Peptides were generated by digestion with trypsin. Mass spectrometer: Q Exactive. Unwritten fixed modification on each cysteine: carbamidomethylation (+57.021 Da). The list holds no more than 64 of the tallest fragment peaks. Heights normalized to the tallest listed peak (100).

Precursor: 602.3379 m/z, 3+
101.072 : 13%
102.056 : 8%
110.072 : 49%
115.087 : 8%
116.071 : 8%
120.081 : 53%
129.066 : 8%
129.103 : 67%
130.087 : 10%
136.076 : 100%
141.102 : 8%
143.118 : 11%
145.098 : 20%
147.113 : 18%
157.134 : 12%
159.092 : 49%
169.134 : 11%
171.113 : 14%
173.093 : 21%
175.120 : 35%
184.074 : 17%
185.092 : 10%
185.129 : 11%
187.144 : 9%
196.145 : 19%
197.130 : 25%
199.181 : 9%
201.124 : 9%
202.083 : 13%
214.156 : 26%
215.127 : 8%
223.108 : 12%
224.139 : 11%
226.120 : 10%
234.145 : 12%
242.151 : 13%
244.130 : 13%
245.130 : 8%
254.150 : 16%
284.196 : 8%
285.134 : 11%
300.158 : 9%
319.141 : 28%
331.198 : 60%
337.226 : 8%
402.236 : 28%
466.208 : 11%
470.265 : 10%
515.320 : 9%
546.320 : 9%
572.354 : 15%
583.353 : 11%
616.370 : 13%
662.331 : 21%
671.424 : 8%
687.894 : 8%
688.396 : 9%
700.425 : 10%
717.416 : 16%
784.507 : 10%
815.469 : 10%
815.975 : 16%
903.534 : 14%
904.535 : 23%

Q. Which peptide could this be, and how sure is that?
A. IGLEGLLAASYTTIAPSK (prob. 99%)

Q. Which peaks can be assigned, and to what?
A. immonium E (102.056) | y1-H2O (129.103) | y1-NH3 (130.087) | immonium Y (136.076) | a2 (143.118) | y1 (147.113) | b2 (171.113) | y2 (234.145) | b3 (284.196) | GLE internal (300.158) | y3 (331.198) | y4 (402.236) | b5 (470.265) | y5 (515.320) | y6 (616.370) | y7 (717.416)

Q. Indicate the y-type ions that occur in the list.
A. y1, y2, y3, y4, y5, y6 and y7.

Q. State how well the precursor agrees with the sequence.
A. We calculate m/z 602.3400, so the error is -3.5 ppm.

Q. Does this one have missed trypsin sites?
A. No, none.

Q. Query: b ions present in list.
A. b2, b3 and b5.